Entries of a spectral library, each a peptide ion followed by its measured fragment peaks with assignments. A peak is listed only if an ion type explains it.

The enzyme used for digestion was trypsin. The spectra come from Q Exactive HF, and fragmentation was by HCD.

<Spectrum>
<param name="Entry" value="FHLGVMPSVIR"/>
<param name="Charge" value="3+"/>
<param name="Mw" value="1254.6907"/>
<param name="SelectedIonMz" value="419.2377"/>
<moz>120.081 129.102 143.118 157.096 158.092 167.081 171.112 175.119 185.092 187.108 223.156 251.150 257.139 266.150 270.180 271.177 284.162 285.134 286.183 288.203 308.172 387.272 398.218 407.239 413.230 455.240 474.304 526.313 536.304 553.346 554.309 571.356 685.349</moz>
<abundance>637 117 83 129 65 61 42 532 124 47 42 85 120 90 51 139 92 675 35 142 47 178 201 84 24 283 632 255 34 227 469 999 69</abundance>
<ion>"F immonium" "GV-28 internal" "LG-28 internal" "GV internal" "y1-17" "PS-18 internal" "LG internal" "y1" "PS internal" "SV internal" "HL-28 internal" "HL internal" "a2" "PSV-18 internal" "LGV internal" "y2-17" "PSV internal" "b2" "y5^2+" "y2" "HLG internal" "y3" "b3" "HLGV internal" "p-18^3+" "b4" "y4" "a5" "b5-18" "y5-18" "b5" "y5" "b6"</ion>
</Spectrum>
Certainty: 0.99